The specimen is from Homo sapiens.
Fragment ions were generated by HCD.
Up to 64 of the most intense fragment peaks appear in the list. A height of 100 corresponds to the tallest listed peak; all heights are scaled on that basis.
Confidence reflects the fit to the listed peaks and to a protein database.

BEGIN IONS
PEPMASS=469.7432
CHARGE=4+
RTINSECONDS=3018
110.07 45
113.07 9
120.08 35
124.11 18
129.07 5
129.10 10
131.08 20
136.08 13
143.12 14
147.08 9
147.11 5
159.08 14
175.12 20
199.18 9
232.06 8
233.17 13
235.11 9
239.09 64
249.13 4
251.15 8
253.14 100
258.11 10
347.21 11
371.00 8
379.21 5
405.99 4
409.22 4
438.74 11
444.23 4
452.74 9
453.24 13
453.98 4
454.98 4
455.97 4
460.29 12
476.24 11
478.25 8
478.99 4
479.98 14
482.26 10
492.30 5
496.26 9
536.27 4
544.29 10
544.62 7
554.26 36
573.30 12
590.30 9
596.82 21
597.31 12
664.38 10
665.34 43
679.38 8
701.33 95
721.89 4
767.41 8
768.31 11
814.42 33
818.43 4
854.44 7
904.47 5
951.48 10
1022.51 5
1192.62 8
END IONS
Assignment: ASSSTLHGLAHIFSYER - 99%
PTMs: none; Explained intensity: 49%; Organism: Homo sapiens; Order not shown by the fragments: A1-S2, S4-T5, G8-L9, S14-E16
Peak labels: y5 (701.33), Imm-H (110.07), y11^2 (665.34), y4 (554.26), Imm-F (120.08), y6 (814.42), y10^2 (596.82), y1 (175.12), a2 (131.08), b2 (159.08), Imm-Y (136.08), y15^3 (573.30), y7^2 (476.24), y7 (951.48), y14^3 (544.29), internal-FS (235.11), y10 (1192.62), internal-LH (251.15), b9 (854.44), internal-HGLA (379.21), y8 (1022.51), y12^2 (721.89), internal-TLHG (409.22)